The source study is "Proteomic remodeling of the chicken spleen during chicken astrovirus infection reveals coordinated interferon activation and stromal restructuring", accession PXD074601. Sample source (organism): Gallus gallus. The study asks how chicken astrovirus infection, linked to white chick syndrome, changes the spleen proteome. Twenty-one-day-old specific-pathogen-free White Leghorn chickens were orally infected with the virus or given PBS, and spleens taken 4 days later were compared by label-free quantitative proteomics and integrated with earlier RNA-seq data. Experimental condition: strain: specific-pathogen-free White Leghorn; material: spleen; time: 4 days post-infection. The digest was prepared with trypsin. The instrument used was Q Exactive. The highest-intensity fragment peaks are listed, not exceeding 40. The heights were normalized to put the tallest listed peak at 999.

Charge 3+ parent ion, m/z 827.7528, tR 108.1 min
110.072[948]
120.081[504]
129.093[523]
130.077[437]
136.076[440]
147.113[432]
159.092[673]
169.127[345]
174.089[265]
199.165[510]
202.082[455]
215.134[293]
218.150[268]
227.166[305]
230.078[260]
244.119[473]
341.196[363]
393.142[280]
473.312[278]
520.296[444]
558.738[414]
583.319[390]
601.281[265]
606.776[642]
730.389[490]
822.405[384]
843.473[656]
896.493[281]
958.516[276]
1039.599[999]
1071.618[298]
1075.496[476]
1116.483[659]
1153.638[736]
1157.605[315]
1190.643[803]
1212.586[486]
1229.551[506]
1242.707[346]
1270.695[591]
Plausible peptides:
1) NSSAEYHVNNLVNPVLFHEGLK: 90%
Backbone bonds with an ion: 9 of 21 | Taxon: Gallus gallus | Measured neutral mass: 2480.237 Da | Order taken from the database: N1-S2, S3-N10, P14-V15, H18-L21
What each peak is: 147.113 [y1 +K], 583.319 [y5], 730.389 [y6 +F], 843.473 [y7 +L], 1039.599 [y9 +PV], 520.296 [y9 2+], 1153.638 [y10 +N], 202.082 [b2 +NS], 1116.483 [b10], 558.738 [b10 2+], 1229.551 [b11 +L], 606.776 [b11-NH3 2+], 174.089 [a2], 110.072 [immonium H], 120.081 [immonium F], 136.076 [immonium Y]